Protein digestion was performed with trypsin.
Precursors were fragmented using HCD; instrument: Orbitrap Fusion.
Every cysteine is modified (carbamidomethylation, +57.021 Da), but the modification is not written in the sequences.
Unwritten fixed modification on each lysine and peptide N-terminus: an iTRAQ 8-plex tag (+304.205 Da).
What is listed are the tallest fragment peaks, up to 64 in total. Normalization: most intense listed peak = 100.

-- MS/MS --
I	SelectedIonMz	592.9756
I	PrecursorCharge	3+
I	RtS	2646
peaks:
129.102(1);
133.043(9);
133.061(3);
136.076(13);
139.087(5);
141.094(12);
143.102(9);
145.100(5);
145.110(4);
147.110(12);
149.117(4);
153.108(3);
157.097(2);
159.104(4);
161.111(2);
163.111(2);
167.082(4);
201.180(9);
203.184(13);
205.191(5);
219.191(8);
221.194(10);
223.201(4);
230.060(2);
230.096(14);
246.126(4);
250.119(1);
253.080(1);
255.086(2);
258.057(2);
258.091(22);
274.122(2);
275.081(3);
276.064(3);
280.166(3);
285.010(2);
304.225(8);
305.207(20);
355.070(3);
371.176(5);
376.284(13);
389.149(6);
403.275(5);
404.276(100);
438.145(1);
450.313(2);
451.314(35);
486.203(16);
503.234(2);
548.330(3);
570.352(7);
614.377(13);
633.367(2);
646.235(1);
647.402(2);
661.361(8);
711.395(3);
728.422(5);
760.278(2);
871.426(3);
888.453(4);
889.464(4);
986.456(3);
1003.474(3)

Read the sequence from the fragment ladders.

Precursor: m/z 592.9756; charge: 3+; neutral mass: 1775.905 Da.

Take water plus a proton (19.018) as the start and read the y series from the C-terminus:
y1 451.314: +432.296 = K(+304.21)
y2 614.377: +163.063 = Y
y3 728.422: +114.045 = N
y4 888.453: +160.031 = C(+57.02)
y5 1003.474: +115.021 = D
From the last y ion up to MH+: 773.44 = an unassigned stretch

b series | from N-terminus | start H+ (1.007):
b1 404.276: +403.269 = V with the terminal +304.21
b3 661.361: +257.085 = a gap (could be C(+57.02) + P, or E + Q, in either order)
b5 889.464: +228.103 = a gap (could be D + L/I, or E + V, or M + P, or N + N, in either order)

Between the cleavages of b 661.361 and y 1003.474, by the precursor mass: 113.08 = L/I

So far the sequence reads V[257.085]LDCNYK, with masses in place of the unread parts. Leu and Ile weigh the same, so both are written L.

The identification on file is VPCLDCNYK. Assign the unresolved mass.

Gap 257.085 -> PC(cam) (257.083)
Its calculated mass is 1775.916 Da, and the precursor gives 1775.905.

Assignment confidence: 0.99
Identified fragments: 133.04 C(cam) immonium, 136.08 Y immonium, 230.10 int. PC-CO, 246.13 int. CL-CO, 258.09 int. PC, 274.12 int. CL, 275.08 int. CN, 276.06 int. DC, 376.28 a1, 389.15 int. CLD, 404.28 b1, 451.31 y1, 614.38 y2, 633.37 a3, 661.36 b3, 711.40 y3-NH3, 728.42 y3, 871.43 y4-NH3, 888.45 y4, 889.46 b5, 986.46 y5-NH3, 1003.47 y5